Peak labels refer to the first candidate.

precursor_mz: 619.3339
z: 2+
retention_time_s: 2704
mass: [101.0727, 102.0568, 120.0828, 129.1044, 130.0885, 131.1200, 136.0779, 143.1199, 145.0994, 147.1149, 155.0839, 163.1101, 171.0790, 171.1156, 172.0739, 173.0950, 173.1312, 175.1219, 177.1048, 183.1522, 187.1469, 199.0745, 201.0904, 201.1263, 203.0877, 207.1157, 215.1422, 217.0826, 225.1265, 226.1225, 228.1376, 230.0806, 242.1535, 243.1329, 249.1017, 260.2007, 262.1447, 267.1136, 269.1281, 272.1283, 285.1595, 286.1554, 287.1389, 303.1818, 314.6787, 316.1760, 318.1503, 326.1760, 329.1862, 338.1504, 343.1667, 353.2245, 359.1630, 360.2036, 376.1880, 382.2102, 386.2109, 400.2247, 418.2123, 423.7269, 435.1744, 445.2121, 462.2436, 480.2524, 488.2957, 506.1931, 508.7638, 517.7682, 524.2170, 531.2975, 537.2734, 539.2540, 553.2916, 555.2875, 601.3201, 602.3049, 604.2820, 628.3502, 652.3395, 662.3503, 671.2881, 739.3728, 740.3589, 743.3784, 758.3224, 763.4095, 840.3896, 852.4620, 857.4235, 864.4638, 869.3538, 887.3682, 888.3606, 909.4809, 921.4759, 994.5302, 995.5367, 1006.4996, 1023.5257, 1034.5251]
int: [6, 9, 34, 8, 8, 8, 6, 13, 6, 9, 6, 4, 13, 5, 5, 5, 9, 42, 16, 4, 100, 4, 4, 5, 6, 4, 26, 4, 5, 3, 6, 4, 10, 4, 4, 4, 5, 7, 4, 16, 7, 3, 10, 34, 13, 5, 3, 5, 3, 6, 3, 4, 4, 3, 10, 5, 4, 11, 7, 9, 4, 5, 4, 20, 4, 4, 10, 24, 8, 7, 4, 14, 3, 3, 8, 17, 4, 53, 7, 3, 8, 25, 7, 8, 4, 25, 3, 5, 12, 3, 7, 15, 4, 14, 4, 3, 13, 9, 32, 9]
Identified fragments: y1-H2O = 129.1044, y1-NH3 = 130.0885, imm Y = 136.0779, y1 = 147.1149, a2 = 187.1469, b2 = 215.1422, y2 = 262.1447, internal-LNG = 285.1595, b3 = 329.1862, y3-NH3 = 359.1630, y3 = 376.1880, b4 = 386.2109, y4 = 539.2540, y5 = 652.3395, y6 = 739.3728, y7 = 852.4620, y8 = 909.4809, y9-NH3 = 1006.4996, y9 = 1023.5257
Rank 1: TLNGLSLYNDK
Confidence in the match: 99%
Explained intensity: 29% | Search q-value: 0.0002 | Source protein: Uncharacterized protein (BTBSAS_30036, A0A1D2JQY4) | Protein's organism: Brochothrix thermosphacta | Precursor neutral mass: 1236.653 Da

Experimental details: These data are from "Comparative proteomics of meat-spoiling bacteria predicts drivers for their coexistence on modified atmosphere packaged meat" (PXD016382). Conditions of this sample: material: bacterial cells; medium: meat simulation medium; time: exponential growth phase. Peptides were generated by digestion with trypsin. MS instrument: Q Exactive HF-X | fragmentation: HCD.